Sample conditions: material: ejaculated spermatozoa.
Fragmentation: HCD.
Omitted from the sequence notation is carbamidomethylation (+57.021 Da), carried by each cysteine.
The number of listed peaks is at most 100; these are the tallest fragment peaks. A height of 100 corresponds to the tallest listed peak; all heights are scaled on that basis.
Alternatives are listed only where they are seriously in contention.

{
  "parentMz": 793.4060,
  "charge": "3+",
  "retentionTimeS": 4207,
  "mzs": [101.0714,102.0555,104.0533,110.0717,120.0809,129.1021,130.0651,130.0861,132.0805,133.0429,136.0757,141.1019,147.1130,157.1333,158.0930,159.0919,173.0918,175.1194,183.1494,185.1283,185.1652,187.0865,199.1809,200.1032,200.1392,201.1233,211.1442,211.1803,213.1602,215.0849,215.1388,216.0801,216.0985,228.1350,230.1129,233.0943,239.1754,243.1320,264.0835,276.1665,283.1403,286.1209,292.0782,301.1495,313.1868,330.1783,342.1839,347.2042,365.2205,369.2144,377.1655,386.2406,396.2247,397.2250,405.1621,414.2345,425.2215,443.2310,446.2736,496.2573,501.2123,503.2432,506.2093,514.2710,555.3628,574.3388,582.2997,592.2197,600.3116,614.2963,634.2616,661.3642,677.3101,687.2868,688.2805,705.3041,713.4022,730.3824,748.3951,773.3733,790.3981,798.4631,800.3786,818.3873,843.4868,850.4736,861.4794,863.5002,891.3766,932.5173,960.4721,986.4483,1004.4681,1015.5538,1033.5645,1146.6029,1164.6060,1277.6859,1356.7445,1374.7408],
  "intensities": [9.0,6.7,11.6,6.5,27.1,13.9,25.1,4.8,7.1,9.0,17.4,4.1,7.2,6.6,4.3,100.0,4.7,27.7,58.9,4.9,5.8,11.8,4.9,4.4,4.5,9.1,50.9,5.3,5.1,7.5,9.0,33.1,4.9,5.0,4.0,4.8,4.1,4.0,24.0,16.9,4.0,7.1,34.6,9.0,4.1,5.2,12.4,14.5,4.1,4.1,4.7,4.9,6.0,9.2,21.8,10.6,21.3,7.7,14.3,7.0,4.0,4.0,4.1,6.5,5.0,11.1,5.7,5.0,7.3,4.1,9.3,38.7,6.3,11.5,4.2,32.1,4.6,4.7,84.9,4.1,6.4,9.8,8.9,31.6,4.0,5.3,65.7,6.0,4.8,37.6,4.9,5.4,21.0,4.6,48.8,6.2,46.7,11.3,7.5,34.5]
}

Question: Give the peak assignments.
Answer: 175.12 y1 +R | 276.17 y2 +T | 347.20 y3 +A | 446.27 y4 +V | 661.36 y6 +SQ | 748.40 y7 +S | 861.48 y8 +L | 932.52 y9 +A | 1033.56 y10 +T | 1164.61 y11 +M | 1277.69 y12 +I | 1374.74 y13 +P | 292.08 b2 +CM | 405.16 b3 +I | 506.21 b4 +T | 705.30 b7 +GAA | 818.39 b8 +L | 1004.47 b9 +W | 158.09 y1-NH3 | 330.18 y3-NH3 | 730.38 y7-H2O | 1015.55 y10-H2O | 1146.60 y11-H2O | 800.38 b8-H2O | 133.04 a1 | 264.08 a2 | 377.17 a3 | 677.31 a7 | 790.40 a8 | 157.13 int(AL-CO) | 173.09 int(TA) | 183.15 int(PI-CO) | 185.13 int(AL) | 200.10 int(GAA) | 200.14 int(QV-CO) | 201.12 int(LS) | 211.14 int(PI) | 215.08 int(MT-H2O) | 215.14 int(IT) | 216.10 int(SQ) | 228.14 int(QV) | 230.11 int(TGA) | 233.09 int(MT) | 301.15 int(TGAA) | 313.19 int(GAAL) | 342.18 int(PIM) | 397.23 int(LWP) | 443.23 int(PIMT) | 514.27 int(PIMTA) | 101.07 immonium Q | 104.05 immonium M | 159.09 immonium W

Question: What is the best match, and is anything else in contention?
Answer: CMITGAALWPIMTALSSQVATR
Confidence in the match: high